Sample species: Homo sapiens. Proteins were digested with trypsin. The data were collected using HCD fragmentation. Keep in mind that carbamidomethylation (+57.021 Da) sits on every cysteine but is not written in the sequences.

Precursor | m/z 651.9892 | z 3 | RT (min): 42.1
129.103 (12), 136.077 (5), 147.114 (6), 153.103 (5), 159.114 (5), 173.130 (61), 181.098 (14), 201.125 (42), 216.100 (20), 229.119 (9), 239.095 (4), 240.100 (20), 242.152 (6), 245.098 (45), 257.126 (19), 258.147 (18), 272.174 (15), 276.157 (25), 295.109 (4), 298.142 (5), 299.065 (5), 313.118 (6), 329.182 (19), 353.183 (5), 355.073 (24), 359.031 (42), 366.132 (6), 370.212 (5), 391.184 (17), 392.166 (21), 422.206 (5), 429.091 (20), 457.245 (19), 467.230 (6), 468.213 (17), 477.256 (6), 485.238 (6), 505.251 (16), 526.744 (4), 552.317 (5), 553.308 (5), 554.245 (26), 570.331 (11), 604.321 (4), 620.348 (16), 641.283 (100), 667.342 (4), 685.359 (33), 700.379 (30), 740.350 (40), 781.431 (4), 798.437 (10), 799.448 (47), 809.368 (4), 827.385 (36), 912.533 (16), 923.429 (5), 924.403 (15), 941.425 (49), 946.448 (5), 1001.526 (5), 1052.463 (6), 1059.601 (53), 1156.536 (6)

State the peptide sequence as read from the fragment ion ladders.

For precursor m/z 651.9892 and charge 3+: neutral mass 1952.946 Da.

y series, read from the C-terminus, starting from water plus a proton (19.018):
y1 147.114: +128.096 = K
y2 276.157: +129.043 = E
y3 391.184: +115.027 = D
y4 554.245: +163.061 = Y
y5 641.283: +87.038 = S
y6 740.350: +99.067 = V
y7 827.385: +87.035 = S
y8 941.425: +114.040 = N
Intact peptide (MH+) less the final y ion: 1012.53 = residues left unassigned

b series, reading in from the N-terminus, initial value a proton (1.007):
b2 201.125: +200.118 = perhaps L/I + S, or T + V (order unknown)
b3 329.182: +128.057 = Q
b4 457.245: +128.063 = Q
b5 570.331: +113.086 = L/I
b6 685.359: +115.028 = D
b7 798.437: +113.078 = L/I

Between the cleavages of b 798.437 and y 941.425, by the precursor mass: 215.10 = perhaps N + T, or Q + S (order unknown)

Reading, N- to C-terminus: [200.118]QQLDL[215.10]NSVSYDEK (unresolved stretches are given as masses). L stands for leucine or isoleucine, which have the same mass.

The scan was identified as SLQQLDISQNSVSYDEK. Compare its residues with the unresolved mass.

200.118 Da is SL, whose residues add up to 200.116.
215.10 Da is SQ, whose residues add up to 215.091.
The whole peptide comes to 1952.933 Da, against 1952.946 measured.

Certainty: 99%
Peak identities: 147.114 = y1; 276.157 = y2; 391.184 = y3; 554.245 = y4; 641.283 = y5; 740.350 = y6; 827.385 = y7; 941.425 = y8; 201.125 = b2; 329.182 = b3; 457.245 = b4; 570.331 = b5; 685.359 = b6; 798.437 = b7; 129.103 = y1-H2O; 258.147 = y2-H2O; 809.368 = y7-H2O; 923.429 = y8-H2O; 924.403 = y8-NH3; 1052.463 = y9-NH3; 552.317 = b5-H2O; 553.308 = b5-NH3; 667.342 = b6-H2O; 173.130 = a2; 216.100 = internal SQ; 229.119 = internal LD; 242.152 = internal LQ; 257.126 = internal QQ; 366.132 = internal SYD; 370.212 = internal LQQ; 485.238 = internal QQLD; 136.077 = Y immonium